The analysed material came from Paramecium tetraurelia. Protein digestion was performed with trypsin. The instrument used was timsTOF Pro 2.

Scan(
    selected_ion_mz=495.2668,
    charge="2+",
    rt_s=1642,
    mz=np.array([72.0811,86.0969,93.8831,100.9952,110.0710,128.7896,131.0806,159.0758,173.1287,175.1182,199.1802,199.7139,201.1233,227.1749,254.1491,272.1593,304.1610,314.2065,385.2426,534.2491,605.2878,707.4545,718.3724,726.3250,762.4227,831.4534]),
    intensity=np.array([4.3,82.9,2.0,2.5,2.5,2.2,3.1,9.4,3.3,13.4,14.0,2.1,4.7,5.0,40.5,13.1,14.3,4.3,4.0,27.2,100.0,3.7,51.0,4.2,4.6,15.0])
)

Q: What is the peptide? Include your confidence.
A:
- ASLLATEER, confident, 99%

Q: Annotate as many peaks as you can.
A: 86.0969 (imm. L/I); 131.0806 (a2); 159.0758 (b2); 173.1287 (int(SL-CO)); 175.1182 (y1); 199.1802 (int(LL-CO)); 201.1233 (int(SL)); 227.1749 (int(LL)); 254.1491 (b3-H2O); 272.1593 (b3); 304.1610 (y2); 314.2065 (int(SLL)); 385.2426 (b4); 534.2491 (y4); 605.2878 (y5); 718.3724 (y6); 831.4534 (y7)

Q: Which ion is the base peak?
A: The peak at m/z 605.2878 belongs to y5, i.e. the last 5 residues (ATEER), charge 1+.

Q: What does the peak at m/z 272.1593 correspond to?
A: Peak at m/z 272.1593, assigned b3: the first 3 residues (ASL), charge 1+.

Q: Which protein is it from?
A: Trichocyst matrix protein T4-A (T4A, Q27182), residues 244 to 252; number of other genes with the same peptide: 5.